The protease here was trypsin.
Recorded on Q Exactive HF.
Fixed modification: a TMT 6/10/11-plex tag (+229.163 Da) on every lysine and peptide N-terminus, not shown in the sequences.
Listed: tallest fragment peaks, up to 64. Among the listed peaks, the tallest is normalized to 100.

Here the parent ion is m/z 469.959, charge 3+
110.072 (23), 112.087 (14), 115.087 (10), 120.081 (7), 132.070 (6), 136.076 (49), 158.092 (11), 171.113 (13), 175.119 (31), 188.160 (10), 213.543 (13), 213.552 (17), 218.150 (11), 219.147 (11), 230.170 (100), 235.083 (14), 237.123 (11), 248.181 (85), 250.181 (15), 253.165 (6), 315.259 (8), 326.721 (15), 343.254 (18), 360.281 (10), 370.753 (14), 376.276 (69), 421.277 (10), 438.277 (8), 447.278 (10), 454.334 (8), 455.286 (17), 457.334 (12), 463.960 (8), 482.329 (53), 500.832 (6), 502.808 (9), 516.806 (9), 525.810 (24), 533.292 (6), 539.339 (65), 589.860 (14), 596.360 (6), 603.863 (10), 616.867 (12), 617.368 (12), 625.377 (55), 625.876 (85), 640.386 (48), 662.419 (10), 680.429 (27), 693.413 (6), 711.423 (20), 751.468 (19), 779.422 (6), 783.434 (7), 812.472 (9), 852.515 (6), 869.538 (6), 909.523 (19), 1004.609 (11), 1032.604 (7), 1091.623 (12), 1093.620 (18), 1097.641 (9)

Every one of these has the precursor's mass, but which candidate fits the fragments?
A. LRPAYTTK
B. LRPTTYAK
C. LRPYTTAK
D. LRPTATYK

D, peptide LRPTATYK.

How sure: 0.99
Assignments: imm R-17 (112.087); imm Y (136.076); whole tag (230.170); b2^2 (250.181); a1 (315.259); b1 (343.254); y1 (376.276); prec-18^3 (463.960); b2-17 (482.329); b7^2 (516.806); y2 (539.339); y3 (640.386); b4-17 (680.429); y4-18 (693.413); y4 (711.423); b5-17 (751.468); y5 (812.472); b6-17 (852.515); b6 (869.538); y6 (909.523); a7 (1004.609); b7 (1032.604)